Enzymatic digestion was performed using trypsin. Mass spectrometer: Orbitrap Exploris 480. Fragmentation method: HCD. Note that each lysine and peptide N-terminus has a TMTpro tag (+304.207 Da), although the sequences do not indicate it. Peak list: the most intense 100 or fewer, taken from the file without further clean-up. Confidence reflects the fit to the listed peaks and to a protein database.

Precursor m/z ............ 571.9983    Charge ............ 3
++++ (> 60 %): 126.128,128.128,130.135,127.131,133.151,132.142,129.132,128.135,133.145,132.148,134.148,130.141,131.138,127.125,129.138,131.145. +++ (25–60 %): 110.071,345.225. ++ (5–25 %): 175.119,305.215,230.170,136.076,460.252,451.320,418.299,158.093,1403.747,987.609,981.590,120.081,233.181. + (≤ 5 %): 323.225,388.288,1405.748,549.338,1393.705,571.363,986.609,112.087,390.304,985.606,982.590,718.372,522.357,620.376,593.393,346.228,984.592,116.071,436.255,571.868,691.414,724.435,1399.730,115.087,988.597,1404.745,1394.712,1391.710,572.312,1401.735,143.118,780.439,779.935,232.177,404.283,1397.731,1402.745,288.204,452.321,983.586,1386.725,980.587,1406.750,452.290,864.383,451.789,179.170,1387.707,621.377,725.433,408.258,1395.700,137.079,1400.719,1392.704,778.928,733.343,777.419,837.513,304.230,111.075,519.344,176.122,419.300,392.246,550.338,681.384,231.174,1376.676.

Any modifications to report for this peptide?
Negative.

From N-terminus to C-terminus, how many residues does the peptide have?
10 residues long.

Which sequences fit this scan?
LKMSADDGIR
Conf.: very high
Other possibilities: nothing close

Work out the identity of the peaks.
y1 +R	175.119
y2 +I	288.204
y3 +G	345.225
y4 +D	460.252
y7 +SAD	733.343
y8 +M	864.383
b1 +L	418.299
y1-NH3	158.093
a1	390.304
Imm-R-NH3	112.087
whole tag	305.215
reporter ion	126.128
reporter ion	127.125
reporter ion	127.131
reporter ion	128.128
reporter ion	128.135
reporter ion	129.132
reporter ion	129.138
reporter ion	130.135
reporter ion	130.141
reporter ion	131.138
reporter ion	131.145
reporter ion	132.142
reporter ion	132.148
reporter ion	133.145
reporter ion	133.151
reporter ion	134.148
y1 13C	176.122
y3 13C	346.228
b1 13C	419.300

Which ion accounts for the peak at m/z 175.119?
That's y1 at m/z 175.119, in other words the last residue (R), charge 1+.

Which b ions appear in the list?
b1.

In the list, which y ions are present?
y1, y2, y3, y4, y7 and y8.

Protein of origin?
Beta-2-syntrophin (SNTB2, Q13425), residues 488 to 497.